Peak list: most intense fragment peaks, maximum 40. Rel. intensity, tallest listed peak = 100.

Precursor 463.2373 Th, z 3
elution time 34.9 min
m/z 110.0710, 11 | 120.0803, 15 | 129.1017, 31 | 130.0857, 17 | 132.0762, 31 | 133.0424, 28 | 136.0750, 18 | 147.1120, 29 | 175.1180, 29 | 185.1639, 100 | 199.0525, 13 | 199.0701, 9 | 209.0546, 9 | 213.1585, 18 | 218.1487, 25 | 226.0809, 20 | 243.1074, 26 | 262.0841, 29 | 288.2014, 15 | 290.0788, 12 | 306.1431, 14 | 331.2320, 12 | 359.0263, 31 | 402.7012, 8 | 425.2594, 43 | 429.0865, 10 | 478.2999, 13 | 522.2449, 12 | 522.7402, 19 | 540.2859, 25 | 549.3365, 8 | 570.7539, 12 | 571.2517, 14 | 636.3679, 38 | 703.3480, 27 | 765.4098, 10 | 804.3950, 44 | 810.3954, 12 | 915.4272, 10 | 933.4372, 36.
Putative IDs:
1. VINQETYDHIR, secure, 99%
Explained intensity: 50%; Cleavages seen: 8 of 10; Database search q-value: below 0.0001; Protein match: PYD and CARD domain containing (LOC115567534, A0A671Y314); Protein's organism: Sparus aurata; Observed mass: 1386.690 Da; Order taken from the database: V1-I2, N3-Q4
Fragment ions:
175.12  y1
288.20  y2
425.26  y3
540.29  y4
703.35  y5
804.40  y6
402.70  y6^2
933.44  y7
213.16  b2
915.43  y7-H2O
522.24  y8-H2O^2
522.74  y8-NH3^2
185.16  a2
243.11  internal NQ
110.07  imm. H
136.08  imm. Y
Apparently also in the isolation window: C[+57.0215]ESAFLAK (2+, m/z 463.22): y1 147.11, y2 218.15, b2 290.08, y3 331.23, y4 478.30, y5 549.34, y6 636.37, y7 765.41

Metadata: Species of origin: Sparus aurata. The sample: material: skin mucus; treatment: repeated net-handling. Digestion of the proteins employed trypsin. Run on Q Exactive.